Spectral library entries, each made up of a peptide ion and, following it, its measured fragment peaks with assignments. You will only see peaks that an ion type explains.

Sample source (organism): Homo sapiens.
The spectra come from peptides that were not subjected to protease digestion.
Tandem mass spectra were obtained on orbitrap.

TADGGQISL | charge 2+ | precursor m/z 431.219
132.10  100.0 y1+
219.13  90.9 y2+
145.10  72.1 a2+
358.14  38.3 int. DGGQ
173.09  35.4 b2+
512.21  33.5 b6-H2O+
201.12  30.9 y2-H2O+
530.22  28.7 b6+
384.15  24.0 b5-H2O+
288.12  21.5 b3+
243.11  20.0 int. GGQ
230.08  17.7 int. DGG
402.16  11.3 b5+
345.14  10.4 b4+
513.19  7.7 b6-NH3+
Conf.: 99%